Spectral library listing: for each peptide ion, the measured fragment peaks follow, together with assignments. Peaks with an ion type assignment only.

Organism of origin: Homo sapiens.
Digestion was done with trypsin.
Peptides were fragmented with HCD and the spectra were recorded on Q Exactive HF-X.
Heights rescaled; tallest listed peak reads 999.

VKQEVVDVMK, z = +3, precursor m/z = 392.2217
-----
mz 591.318 intensity 195 ion y5
mz 584.341 intensity 97 ion b5
mz 492.248 intensity 335 ion y4
mz 485.273 intensity 172 ion b4
mz 377.219 intensity 140 ion y3
mz 278.152 intensity 319 ion y2
mz 260.142 intensity 80 ion y2-H2O
mz 228.169 intensity 64 ion b2
mz 147.113 intensity 534 ion y1
mz 130.086 intensity 293 ion y1-NH3
mz 129.102 intensity 999 ion y1-H2O
mz 104.053 intensity 157 ion Imm-M
mz 102.055 intensity 166 ion Imm-E
mz 101.071 intensity 76 ion Imm-Q
mz 84.081 intensity 874 ion Imm-K-NH3
mz 84.045 intensity 205 ion Imm-E-H2O
-----
Probability correct: 99%

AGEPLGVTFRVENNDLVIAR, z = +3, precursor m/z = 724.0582
-----
mz 1050.062 intensity 21 ion y19(2+)
mz 1043.542 intensity 17 ion y9
mz 1012.540 intensity 15 ion y18-H2O(2+)
mz 957.033 intensity 608 ion y17(2+)
mz 948.525 intensity 42 ion y17-NH3(2+)
mz 914.503 intensity 46 ion y8
mz 908.504 intensity 366 ion y16(2+)
mz 899.995 intensity 19 ion y16-NH3(2+)
mz 851.962 intensity 999 ion y15(2+)
mz 843.454 intensity 53 ion y15-NH3(2+)
mz 842.951 intensity 17 ion y15-H2O(2+)
mz 823.451 intensity 138 ion y14(2+)
mz 773.918 intensity 395 ion y13(2+)
mz 765.409 intensity 29 ion y13-NH3(2+)
mz 686.419 intensity 20 ion y6
mz 649.860 intensity 23 ion y11(2+)
mz 638.358 intensity 264 ion y17(3+)
mz 624.334 intensity 18 ion b7
mz 571.392 intensity 116 ion y5
mz 525.265 intensity 19 ion b6
mz 468.241 intensity 28 ion b5
mz 458.310 intensity 47 ion y4
mz 440.248 intensity 19 ion a5
mz 367.235 intensity 37 ion internal-PLGV
mz 359.240 intensity 33 ion y3
mz 355.162 intensity 30 ion b4
mz 284.123 intensity 29 ion internal-GEP
mz 268.165 intensity 71 ion internal-PLG
mz 258.108 intensity 104 ion b3
mz 246.156 intensity 20 ion y2
mz 244.092 intensity 33 ion internal-EN
mz 230.113 intensity 31 ion a3
mz 227.102 intensity 72 ion internal-EP
mz 216.098 intensity 16 ion internal-EN-CO
mz 211.144 intensity 148 ion internal-PL
mz 209.092 intensity 16 ion internal-EP-H2O
mz 201.122 intensity 14 ion internal-VT
mz 187.071 intensity 80 ion internal-GE
mz 183.149 intensity 373 ion internal-PL-CO
mz 175.119 intensity 75 ion y1
-----
Probability correct: 99%